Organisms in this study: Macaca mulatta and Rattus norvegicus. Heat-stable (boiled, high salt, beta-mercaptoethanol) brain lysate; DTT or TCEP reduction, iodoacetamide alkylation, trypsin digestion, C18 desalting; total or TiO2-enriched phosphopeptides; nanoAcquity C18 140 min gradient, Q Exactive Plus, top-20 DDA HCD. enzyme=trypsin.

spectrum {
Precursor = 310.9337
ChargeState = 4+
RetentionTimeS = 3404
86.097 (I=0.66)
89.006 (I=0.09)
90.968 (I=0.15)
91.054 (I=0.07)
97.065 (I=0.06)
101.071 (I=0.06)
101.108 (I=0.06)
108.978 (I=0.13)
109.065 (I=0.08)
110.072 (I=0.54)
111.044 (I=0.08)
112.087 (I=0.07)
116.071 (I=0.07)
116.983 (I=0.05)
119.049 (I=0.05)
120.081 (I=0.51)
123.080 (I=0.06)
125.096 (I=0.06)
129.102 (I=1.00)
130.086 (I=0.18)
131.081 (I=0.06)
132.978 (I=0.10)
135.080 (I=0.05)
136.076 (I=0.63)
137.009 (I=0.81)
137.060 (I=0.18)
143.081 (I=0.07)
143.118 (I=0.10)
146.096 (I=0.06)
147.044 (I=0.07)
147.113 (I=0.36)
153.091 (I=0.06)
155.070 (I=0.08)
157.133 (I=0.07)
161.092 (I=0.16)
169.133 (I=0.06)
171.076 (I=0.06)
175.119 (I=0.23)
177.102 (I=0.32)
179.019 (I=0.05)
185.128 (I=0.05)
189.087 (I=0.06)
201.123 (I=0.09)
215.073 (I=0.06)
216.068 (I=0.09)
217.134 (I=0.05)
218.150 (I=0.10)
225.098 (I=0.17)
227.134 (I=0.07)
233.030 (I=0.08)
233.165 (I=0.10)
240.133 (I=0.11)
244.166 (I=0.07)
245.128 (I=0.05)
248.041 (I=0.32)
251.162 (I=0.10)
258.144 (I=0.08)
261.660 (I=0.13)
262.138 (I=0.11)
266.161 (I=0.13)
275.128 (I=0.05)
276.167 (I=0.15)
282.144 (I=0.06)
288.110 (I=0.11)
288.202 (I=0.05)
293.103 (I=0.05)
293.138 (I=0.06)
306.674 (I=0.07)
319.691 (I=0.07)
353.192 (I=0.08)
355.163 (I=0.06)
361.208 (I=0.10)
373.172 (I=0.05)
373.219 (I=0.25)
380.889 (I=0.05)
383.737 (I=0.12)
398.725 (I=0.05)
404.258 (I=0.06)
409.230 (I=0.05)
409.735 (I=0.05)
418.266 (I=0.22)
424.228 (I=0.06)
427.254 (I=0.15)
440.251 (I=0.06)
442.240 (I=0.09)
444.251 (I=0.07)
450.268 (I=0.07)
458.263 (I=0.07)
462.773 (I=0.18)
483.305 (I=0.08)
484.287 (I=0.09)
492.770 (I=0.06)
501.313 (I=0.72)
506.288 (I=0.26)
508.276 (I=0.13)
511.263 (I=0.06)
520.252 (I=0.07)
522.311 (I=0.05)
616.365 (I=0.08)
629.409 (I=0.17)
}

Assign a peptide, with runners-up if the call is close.
KTSASHKPTRK (prob. 0.99)

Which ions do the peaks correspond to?
101.108 is a1, 110.072 is imm(H), 112.087 is imm(R-NH3), 129.102 is y1-H2O, 130.086 is y1-NH3, 147.113 is y1, 251.162 is y4^2, 306.674 is p-NH3^4, 353.192 is SHK internal, 383.737 is y6^2, 404.258 is y3, 424.228 is ASHK internal, 427.254 is y7^2, 462.773 is y8^2, 483.305 is y4-H2O, 484.287 is y4-NH3, 501.313 is y4, 506.288 is y9^2, 629.409 is y5

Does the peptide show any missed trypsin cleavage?
2 left uncut: after K1 and R10.